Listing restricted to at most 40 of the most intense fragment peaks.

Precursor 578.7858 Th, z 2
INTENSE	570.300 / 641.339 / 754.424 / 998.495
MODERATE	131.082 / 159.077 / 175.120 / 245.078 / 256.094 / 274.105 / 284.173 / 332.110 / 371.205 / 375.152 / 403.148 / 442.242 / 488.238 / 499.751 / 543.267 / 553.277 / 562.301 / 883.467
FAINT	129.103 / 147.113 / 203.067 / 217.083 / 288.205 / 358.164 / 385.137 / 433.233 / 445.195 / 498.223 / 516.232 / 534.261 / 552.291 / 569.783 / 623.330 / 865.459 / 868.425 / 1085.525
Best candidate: ASDELAQASHK
Estimated confidence: confident, 99%
Theoretical neutral mass: 1155.5520 Da; Precursor mass error: +4.3 ppm; Matched intensity: 94%; Backbone bonds with an ion: 10 of 10; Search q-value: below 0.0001; Stretches of unproven order: none
Assigned peaks: y1 +K 147.113, y2 +H 284.173, y3 +S 371.205, y4 +A 442.242, y5 +Q 570.300, y6 +A 641.339, y7 +L 754.424, y8 +E 883.467, y9 +D 998.495, y9 2+ 499.751, y10 +S 1085.525, y10 2+ 543.267, b2 +AS 159.077, b3 +D 274.105, b4 +E 403.148, b5 +L 516.232, y1-H2O 129.103, y5-H2O 552.291, y5-NH3 553.277, y6-H2O 623.330, y8-H2O 865.459, y8-H2O 2+ 433.233, y10-H2O 2+ 534.261, b3-H2O 256.094, b4-H2O 385.137, b5-H2O 498.223, a2 131.082, a4 375.152, a5 488.238, parent-H2O 2+ 569.783, internal SD 203.067, internal DE-CO 217.083, internal DE 245.078, internal SDE 332.110, internal DEL 358.164, internal SDEL 445.195

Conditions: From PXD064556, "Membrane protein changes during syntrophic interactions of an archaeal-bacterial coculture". The study's record names Nitratidesulfovibrio vulgaris str. Hildenborough and Methanococcus maripaludis S2. Cleaved with trypsin. The instrument in this experiment was Orbitrap Exploris 480; ions were fragmented by HCD.